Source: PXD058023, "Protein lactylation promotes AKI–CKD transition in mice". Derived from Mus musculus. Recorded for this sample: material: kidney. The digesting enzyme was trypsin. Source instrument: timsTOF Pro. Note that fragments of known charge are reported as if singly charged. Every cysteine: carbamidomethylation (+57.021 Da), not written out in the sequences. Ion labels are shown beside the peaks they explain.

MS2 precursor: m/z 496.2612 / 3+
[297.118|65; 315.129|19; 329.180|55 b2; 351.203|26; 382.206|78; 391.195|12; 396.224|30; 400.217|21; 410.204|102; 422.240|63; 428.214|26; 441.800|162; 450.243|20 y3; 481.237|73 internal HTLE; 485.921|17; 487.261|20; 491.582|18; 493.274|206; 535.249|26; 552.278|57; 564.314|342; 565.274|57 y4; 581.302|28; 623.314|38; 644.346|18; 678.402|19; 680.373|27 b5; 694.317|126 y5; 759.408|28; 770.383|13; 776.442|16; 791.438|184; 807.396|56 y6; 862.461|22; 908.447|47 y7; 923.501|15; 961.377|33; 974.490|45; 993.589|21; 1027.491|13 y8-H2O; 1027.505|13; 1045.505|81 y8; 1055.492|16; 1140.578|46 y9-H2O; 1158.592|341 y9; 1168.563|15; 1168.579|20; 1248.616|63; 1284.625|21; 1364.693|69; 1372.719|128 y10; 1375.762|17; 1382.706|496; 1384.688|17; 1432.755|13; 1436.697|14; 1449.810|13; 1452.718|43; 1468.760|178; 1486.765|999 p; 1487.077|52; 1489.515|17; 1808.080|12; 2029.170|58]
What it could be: {"NK[+86.0368]IHTLEDFQR": "90%"}
Formula: C65H103N19O21; Monoisotopic mass: 1485.7576 Da; Error: +2.8 ppm; Intensity explained: 41%; Bond coverage: 8 of 10; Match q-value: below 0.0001; Protein's organism: Mus musculus